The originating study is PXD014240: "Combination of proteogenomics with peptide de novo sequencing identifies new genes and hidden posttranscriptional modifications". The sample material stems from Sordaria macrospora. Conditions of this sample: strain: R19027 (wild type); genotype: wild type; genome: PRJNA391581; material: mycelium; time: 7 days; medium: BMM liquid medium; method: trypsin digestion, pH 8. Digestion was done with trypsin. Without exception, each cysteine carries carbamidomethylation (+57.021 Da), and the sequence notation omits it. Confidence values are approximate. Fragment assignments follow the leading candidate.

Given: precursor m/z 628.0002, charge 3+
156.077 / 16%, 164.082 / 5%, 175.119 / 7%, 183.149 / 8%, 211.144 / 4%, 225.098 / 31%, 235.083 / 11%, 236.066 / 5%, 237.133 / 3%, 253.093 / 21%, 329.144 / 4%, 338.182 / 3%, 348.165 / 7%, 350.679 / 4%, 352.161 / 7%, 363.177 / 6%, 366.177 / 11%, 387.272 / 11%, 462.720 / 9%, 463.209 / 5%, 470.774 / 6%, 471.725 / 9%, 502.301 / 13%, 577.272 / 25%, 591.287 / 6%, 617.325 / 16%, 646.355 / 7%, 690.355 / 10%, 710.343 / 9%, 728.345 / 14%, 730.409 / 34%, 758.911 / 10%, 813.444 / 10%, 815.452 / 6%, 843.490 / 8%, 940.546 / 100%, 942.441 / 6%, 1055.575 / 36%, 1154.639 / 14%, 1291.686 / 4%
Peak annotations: {"175.119": "y1", "387.272": "y3", "502.301": "y4", "617.325": "y5", "730.409": "y6", "843.490": "y7", "940.546": "y8", "470.774": "y8++", "1055.575": "y9", "1154.639": "y10", "1291.686": "y11", "646.355": "y11++", "758.911": "y13++", "815.452": "y14++", "253.093": "b2", "366.177": "b3", "591.287": "b5", "728.345": "b6", "942.441": "b8", "471.725": "b8++", "235.083": "b2-H2O", "236.066": "b2-NH3", "348.165": "b3-H2O", "710.343": "b6-H2O", "462.720": "b8-H2O++", "463.209": "b8-NH3++", "225.098": "a2", "338.182": "a3", "183.149": "int(LP-CO)", "211.144": "int(LP)", "237.133": "int(HV)", "352.161": "int(HVD)", "363.177": "int(PQH)", "577.272": "int(PQHVD)"}
Peptide call: N(+0.98)HLPQHVDPIIDDVIR, firm
Modifications: deamidation on N1 | Chemical formula: C83H132N24O26 | Precursor mass error: +2.3 ppm | Cleavages seen: 12 of 15 | Organism: Sordaria macrospora